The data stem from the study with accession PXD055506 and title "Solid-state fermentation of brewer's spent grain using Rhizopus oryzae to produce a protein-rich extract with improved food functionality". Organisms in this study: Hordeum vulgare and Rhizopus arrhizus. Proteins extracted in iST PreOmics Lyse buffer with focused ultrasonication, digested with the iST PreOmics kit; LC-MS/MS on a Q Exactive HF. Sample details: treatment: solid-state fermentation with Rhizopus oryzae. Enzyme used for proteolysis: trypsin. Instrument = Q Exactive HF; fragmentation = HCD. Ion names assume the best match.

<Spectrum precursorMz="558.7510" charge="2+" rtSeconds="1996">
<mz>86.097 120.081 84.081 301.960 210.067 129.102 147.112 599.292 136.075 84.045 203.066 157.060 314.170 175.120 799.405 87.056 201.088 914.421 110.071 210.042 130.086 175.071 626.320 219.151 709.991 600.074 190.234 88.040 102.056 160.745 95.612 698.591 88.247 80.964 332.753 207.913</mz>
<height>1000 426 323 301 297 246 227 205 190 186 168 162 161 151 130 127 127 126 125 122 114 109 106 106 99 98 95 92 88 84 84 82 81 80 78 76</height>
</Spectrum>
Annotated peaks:
y1 175.120
y4 599.292
y6 799.405
y7 914.421
b2 203.066
a2 175.071
imm. L/I 86.097
imm. N 87.056
imm. D 88.040
imm. F 120.081
imm. Y 136.075
Putative IDs:
* SDDSLFNYR, 0.95
Calculated mass: 1115.4884 Da
Precursor mass error: -0.8 ppm
Backbone bonds with an ion: 4 of 8
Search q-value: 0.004
From protein: Coth-domain-containing protein (G6F51_006345, A0A9P6YB69)
Residues: 204-212
Taxon: Rhizopus oryzae
Measured neutral mass: 1115.487 Da
Order taken from the database: S1-D2, S4-L5, F6-Y8